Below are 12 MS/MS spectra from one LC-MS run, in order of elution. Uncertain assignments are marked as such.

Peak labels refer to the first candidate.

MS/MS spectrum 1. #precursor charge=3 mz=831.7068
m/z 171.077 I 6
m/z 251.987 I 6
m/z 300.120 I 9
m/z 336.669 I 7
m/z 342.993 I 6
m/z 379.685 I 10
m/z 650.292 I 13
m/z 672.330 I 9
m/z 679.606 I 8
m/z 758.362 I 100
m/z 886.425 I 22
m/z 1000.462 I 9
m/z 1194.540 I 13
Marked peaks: 758.362 [y7+], 379.685 [y7++], 886.425 [y9+], 1000.462 [y10+], 650.292 [y13++], 1194.540 [b14+], 171.077 [internal P[Oxidation]G], 300.120 [internal GEP[Oxidation]]
Potential peptides:
1. GDAGPAGPKGEP[Oxidation]GSP[Oxidation]GENGAP[Oxidation]GQMGPR (very low)
Precursor neutral mass: 2492.099 Da

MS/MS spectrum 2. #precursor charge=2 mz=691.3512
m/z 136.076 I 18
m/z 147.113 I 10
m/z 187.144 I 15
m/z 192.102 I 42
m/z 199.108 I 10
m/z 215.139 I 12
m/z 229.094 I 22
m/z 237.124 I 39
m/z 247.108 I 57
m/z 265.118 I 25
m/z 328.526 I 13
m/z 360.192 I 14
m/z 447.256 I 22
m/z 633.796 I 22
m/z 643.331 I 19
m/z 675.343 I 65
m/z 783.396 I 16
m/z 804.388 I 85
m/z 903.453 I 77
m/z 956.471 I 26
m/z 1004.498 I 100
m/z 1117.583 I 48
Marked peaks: 147.113 [y1+], 447.256 [y4+], 675.343 [y6+], 804.388 [y7+], 903.453 [y8+], 1004.498 [y9+], 1117.583 [y10+], 265.118 [b2+], 247.108 [b2-H2O+], 360.192 [b3-H2O+], 237.124 [a2+], 187.144 [internal TL-CO], 215.139 [internal TL], 229.094 [internal NN], 136.076 [immonium Y]
Potential peptides:
1. YTLTVENNSGK[Formyl]K (medium)
Precursor neutral mass: 1380.688 Da

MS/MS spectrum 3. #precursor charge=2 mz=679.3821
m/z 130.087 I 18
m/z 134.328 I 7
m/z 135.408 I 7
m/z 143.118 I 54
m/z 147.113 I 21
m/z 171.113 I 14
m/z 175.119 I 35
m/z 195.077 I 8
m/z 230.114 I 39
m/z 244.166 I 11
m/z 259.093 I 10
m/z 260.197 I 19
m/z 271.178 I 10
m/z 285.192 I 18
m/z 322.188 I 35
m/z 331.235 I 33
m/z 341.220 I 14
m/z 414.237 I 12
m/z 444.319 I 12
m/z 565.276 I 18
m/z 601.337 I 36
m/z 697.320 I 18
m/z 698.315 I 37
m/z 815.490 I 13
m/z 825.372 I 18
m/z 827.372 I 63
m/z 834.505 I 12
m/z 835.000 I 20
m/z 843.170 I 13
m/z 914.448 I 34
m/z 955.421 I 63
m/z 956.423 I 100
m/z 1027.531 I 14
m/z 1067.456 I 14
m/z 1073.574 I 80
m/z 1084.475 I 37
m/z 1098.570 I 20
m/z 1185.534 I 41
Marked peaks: 147.113 [y1+], 260.197 [y2+], 331.235 [y3+], 444.319 [y4+], 815.490 [y7+], 1073.574 [y9+], 601.337 [y10++], 285.192 [b2+], 414.237 [b3+], 914.448 [b7+], 1027.531 [b8+], 1098.570 [b9+], 130.087 [y1-NH3+]
Potential peptides:
1. K[Formyl]KEEEELIALK (medium)
2. KK[Formyl]EEEELIALK (very low)
3. [Formyl]-KKEEEELIALK (very low)
Too few site-determining ions to place the modification firmly.
Precursor neutral mass: 1356.750 Da

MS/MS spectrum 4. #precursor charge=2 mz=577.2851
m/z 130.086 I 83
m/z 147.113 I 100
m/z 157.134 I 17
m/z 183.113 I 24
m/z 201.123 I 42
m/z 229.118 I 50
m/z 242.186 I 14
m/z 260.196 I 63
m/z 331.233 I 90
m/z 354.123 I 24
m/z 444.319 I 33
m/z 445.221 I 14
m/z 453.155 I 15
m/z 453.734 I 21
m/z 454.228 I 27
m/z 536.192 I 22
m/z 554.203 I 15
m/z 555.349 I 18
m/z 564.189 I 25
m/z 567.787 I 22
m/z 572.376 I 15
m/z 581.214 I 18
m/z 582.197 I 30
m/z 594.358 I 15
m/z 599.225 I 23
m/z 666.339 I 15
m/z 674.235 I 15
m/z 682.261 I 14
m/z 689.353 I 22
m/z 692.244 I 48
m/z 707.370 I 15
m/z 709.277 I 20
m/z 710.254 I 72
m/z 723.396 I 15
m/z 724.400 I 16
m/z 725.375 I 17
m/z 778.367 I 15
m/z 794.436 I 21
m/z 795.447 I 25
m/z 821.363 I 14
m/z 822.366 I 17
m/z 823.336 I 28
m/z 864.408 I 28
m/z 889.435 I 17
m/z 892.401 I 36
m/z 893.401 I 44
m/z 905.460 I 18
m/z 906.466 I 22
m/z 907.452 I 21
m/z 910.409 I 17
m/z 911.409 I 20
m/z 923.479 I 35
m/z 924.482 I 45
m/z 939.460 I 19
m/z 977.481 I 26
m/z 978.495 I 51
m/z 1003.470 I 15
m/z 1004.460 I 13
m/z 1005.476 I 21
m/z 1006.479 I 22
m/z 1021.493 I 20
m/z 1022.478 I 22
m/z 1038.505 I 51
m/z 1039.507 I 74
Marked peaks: 147.113 [y1+], 260.196 [y2+], 331.233 [y3+], 444.319 [y4+], 572.376 [y5+], 229.118 [b2+], 453.155 [b4+], 582.197 [b5+], 710.254 [b6+], 823.336 [b7+], 130.086 [y1-NH3+], 242.186 [y2-H2O+], 555.349 [y5-NH3+], 907.452 [y8-H2O+], 454.228 [y8-H2O++], 1022.478 [y9-H2O+], 564.189 [b5-H2O+], 692.244 [b6-H2O+], 201.123 [a2+], 354.123 [a3+], 554.203 [a5+], 682.261 [a6+]
Potential peptides:
1. LDEAEQLALK with an aluminium ion in place of three protons (+23.958 Da) (unlocalised) (low)
2. LDEAEQIALK and an aluminium ion in place of three protons (+23.958 Da), position not fixed by the fragments (low)
Leucine and isoleucine cannot be told apart here.
Precursor neutral mass: 1152.556 Da

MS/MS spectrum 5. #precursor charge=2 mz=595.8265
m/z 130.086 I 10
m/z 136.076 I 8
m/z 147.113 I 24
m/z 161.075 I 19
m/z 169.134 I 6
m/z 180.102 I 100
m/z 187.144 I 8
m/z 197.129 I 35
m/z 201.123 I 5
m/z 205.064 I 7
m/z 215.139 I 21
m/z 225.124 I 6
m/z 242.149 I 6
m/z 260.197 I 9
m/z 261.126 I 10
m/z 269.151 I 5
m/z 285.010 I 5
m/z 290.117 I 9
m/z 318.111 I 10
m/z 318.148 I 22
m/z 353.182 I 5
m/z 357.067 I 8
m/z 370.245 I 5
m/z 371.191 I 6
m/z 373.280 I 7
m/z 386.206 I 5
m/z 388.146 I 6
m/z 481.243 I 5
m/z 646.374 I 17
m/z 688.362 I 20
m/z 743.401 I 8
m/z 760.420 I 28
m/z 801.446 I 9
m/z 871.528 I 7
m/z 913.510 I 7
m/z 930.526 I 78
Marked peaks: 147.113 [y1+], 260.197 [y2+], 373.280 [y3+], 646.374 [y6+], 760.420 [y7+], 930.526 [y9+], 261.126 [b2+], 318.148 [b3+], 130.086 [y1-NH3+], 197.129 [b2-CH4SO+], 205.064 [internal M[Oxidation]G], 386.206 [internal LNSA], 388.146 [internal NSAD]
Potential peptides:
1. LM[Oxidation]GLNSADLLK (high)
Share of listed intensity explained: 47%
Precursor neutral mass: 1189.638 Da
Termini: one end was not made by the enzyme

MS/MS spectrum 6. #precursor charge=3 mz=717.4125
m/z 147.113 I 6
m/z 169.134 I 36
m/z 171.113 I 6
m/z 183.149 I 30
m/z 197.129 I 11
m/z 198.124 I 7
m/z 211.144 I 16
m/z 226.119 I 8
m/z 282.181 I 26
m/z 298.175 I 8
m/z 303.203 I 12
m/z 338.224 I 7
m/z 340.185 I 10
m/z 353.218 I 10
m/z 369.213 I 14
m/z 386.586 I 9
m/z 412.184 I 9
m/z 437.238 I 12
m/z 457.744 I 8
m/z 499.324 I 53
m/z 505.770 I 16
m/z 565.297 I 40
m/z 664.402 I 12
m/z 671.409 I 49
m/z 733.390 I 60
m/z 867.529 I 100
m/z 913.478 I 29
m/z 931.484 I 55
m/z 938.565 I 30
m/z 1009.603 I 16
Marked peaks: 147.113 [y1+], 303.203 [y3+], 499.324 [y5+], 671.409 [y7+], 867.529 [y9+], 938.565 [y10+], 1009.603 [y11+], 226.119 [b2+], 565.297 [b5+], 733.390 [b7+], 931.484 [b9+], 913.478 [b9-H2O+], 198.124 [a2+], 169.134 [internal PV-CO], 183.149 [internal PI-CO], 197.129 [internal PV], 211.144 [internal PI], 282.181 [internal PIA], 298.175 [internal PVT], 340.185 [internal PIE], 353.218 [internal PIAA], 369.213 [internal APVT], 437.238 [internal PPIE]
Potential peptides:
1. [Carbamidomethyl]-APPIEPAPTPIAAPVTAPVVGK (medium)
Precursor neutral mass: 2149.216 Da

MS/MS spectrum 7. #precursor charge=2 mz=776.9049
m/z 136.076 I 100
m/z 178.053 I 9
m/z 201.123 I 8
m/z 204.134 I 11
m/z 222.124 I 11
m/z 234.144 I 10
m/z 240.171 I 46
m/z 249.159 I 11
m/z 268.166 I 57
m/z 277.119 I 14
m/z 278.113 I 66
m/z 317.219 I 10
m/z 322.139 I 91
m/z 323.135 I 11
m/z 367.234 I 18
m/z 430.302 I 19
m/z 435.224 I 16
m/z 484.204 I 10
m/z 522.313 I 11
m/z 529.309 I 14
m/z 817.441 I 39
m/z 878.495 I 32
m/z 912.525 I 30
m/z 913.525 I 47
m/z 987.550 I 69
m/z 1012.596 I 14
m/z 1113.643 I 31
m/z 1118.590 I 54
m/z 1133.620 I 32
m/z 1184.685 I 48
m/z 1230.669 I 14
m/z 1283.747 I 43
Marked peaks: nothing assigned
Potential peptides: not identified
Precursor neutral mass: 1551.795 Da

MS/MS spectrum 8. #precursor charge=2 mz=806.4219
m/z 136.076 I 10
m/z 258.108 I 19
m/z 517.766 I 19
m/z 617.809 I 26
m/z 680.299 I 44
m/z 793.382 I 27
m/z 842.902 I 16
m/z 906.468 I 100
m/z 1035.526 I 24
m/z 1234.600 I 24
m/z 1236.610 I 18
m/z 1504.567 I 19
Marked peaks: 680.299 [b6+], 793.382 [b7+], 906.468 [b8+], 517.766 [b9++], 1234.600 [b11+], 617.809 [b11++], 258.108 [internal QE]
Potential peptides:
1. LEGDHQLIQEALVF (fairly high)
Share of listed intensity explained: 75%
Precursor neutral mass: 1610.829 Da
Termini: one end was not made by the enzyme

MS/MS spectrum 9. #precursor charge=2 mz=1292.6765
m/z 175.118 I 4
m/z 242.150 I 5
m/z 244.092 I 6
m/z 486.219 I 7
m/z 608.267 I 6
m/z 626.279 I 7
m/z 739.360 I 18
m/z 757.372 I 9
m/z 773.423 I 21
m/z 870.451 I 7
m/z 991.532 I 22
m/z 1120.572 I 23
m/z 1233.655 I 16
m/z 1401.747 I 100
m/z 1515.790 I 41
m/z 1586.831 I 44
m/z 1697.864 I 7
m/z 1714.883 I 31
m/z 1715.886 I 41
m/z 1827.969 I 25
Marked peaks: 175.118 [y1+], 773.423 [y7+], 991.532 [y9+], 1120.572 [y10+], 1233.655 [y11+], 1401.747 [y13+], 1515.790 [y14+], 1586.831 [y15+], 1714.883 [y16+], 1827.969 [y17+], 757.372 [b7+], 870.451 [b8+], 1697.864 [y16-NH3+], 626.279 [b6-H2O+], 739.360 [b7-H2O+], 242.150 [internal QI], 244.092 [internal DQ], 486.219 [internal LEDQ], 1715.886 [y16+ M+1]
Potential peptides:
1. GTLEDQIIQANPALEAFGNAK[Formyl]TVR (very low)
Precursor neutral mass: 2583.338 Da

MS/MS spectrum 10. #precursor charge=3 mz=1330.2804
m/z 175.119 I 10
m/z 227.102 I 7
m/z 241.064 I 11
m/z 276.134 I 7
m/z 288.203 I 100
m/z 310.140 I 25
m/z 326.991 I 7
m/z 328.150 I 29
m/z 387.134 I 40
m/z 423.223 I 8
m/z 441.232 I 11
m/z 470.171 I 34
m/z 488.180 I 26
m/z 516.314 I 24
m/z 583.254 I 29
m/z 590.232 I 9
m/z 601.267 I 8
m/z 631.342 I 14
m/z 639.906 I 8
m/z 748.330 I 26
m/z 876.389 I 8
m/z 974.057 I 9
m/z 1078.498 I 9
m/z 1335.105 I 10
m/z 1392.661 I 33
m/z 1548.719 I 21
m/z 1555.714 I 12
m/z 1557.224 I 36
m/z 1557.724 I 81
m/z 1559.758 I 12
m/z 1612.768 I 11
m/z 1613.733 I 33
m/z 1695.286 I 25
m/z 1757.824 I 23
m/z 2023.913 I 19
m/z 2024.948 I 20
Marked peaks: 175.119 [y1+], 288.203 [y2+], 516.314 [y4+], 631.342 [y5+], 1078.498 [y8+], 1392.661 [y11+], 1555.714 [y12+], 1757.824 [y14+], 2023.913 [y16+], 1335.105 [y23++], 1557.224 [y27++], 387.134 [b3+], 488.180 [b4+], 601.267 [b5+], 748.330 [b6+], 876.389 [b7+], 1548.719 [y27-NH3++], 470.171 [b4-H2O+], 583.254 [b5-H2O+], 227.102 [internal PE], 276.134 [internal FQ], 310.140 [internal PET-H2O], 328.150 [internal PET], 441.232 [internal PETL], 1557.724 [y27++ M+1]
Potential peptides:
1. C[Carbamidomethyl]PETLFQPSFIGMESAGIHETTYNSIMK[Formyl]C[Carbamidomethyl]DIDIR (low)
Precursor neutral mass: 3987.819 Da

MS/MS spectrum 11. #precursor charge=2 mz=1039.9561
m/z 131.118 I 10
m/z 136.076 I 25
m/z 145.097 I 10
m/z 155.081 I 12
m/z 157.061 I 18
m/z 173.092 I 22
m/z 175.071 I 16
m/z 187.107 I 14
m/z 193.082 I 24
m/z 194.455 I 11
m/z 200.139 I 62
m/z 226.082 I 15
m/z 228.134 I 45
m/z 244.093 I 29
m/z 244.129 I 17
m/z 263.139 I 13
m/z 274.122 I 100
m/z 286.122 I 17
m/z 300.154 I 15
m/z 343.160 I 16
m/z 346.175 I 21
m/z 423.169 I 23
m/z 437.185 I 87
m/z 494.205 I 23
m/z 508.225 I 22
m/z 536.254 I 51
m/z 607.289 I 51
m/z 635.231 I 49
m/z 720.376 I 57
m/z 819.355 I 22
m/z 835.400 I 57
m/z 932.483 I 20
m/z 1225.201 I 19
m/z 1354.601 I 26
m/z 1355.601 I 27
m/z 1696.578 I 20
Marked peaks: 193.082 [y2+], 274.122 [b2+], 437.185 [b3+], 536.254 [b4+], 607.289 [b5+], 720.376 [b6+], 835.400 [b7+], 1354.601 [b11+], 175.071 [y2-H2O+], 145.097 [internal AT-CO], 155.081 [internal AT-H2O], 173.092 [internal AT], 226.082 [internal EN-H2O], 244.093 [internal EN], 244.129 [internal ATA], 263.139 [internal YV], 300.154 [internal ALD], 423.169 [internal C[Carbamidomethyl]YV], 494.205 [internal C[Carbamidomethyl]YVA], 136.076 [immonium Y], 1355.601 [b11+ M+1]
Potential peptides:
1. LC[Carbamidomethyl]YVALDFENEMATAASSS (fairly high)
Share of listed intensity explained: 66%
Precursor neutral mass: 2077.898 Da
Termini: one end was not made by the enzyme

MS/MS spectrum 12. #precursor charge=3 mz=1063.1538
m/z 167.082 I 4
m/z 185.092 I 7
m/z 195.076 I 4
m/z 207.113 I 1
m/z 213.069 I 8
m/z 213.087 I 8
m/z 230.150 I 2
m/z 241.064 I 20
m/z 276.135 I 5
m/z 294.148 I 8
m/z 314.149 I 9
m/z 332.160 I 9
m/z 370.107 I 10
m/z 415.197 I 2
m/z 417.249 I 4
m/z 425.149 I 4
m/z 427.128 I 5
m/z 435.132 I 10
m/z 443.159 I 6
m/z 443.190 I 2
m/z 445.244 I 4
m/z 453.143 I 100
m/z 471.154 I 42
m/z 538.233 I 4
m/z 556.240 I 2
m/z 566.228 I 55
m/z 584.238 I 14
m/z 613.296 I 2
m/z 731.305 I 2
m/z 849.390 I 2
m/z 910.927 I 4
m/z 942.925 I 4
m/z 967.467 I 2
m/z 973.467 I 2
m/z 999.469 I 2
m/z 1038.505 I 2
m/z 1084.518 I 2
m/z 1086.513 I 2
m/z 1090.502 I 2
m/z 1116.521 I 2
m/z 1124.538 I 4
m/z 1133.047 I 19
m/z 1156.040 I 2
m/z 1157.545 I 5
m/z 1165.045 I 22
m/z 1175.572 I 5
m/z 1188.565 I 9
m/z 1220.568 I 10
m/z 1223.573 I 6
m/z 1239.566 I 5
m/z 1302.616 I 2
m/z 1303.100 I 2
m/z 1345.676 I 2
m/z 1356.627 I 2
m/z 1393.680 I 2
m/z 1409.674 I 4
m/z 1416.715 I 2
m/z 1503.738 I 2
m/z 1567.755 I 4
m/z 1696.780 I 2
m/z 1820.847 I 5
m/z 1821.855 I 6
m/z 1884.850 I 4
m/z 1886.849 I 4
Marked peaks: 294.148 [y2+], 973.467 [y8+], 1239.566 [y10+], 1409.674 [y12+], 1567.755 [y14+], 1696.780 [y15+], 1884.850 [y17+], 942.925 [y17++], 999.469 [y18++], 1116.521 [y20++], 1165.045 [y21++], 1302.616 [y23++], 241.064 [b2+], 370.107 [b3+], 471.154 [b4+], 584.238 [b5+], 731.305 [b6+], 230.150 [y2-CH4SO+], 1038.505 [y9-CH4SO+], 1175.572 [y10-CH4SO+], 1345.676 [y12-CH4SO+], 1416.715 [y13-CH4SO+], 1503.738 [y14-CH4SO+], 1820.847 [y17-CH4SO+], 910.927 [y17-CH4SO++], 967.467 [y18-CH4SO++], 1084.518 [y20-CH4SO++], 1133.047 [y21-CH4SO++], 1156.040 [y21-H2O++], 1220.568 [y22-NH3++], 453.143 [b4-H2O+], 566.228 [b5-H2O+], 213.069 [a2+], 443.159 [a4+], 556.240 [a5+], 167.082 [internal PS-H2O], 185.092 [internal PS], 276.135 [internal FQ], 314.149 [internal PSF-H2O], 332.160 [internal PSF], 445.244 [internal PSFI], 1821.855 [y17-CH4SO+ M+1]
Potential peptides:
1. C[Pyro-carbamidomethyl]PETLFQPSFIGMESAGIHETTYNSIM[Oxidation]K (medium)
Precursor neutral mass: 3186.440 Da

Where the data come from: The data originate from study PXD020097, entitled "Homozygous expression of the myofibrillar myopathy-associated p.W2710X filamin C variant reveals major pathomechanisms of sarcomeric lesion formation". Sampled organism(s): Mus musculus. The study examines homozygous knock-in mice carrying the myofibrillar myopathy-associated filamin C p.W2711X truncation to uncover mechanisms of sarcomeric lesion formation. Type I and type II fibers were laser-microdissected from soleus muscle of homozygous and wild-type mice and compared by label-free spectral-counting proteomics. The proteins had been digested by trypsin. For these measurements the instrument was Q Exactive.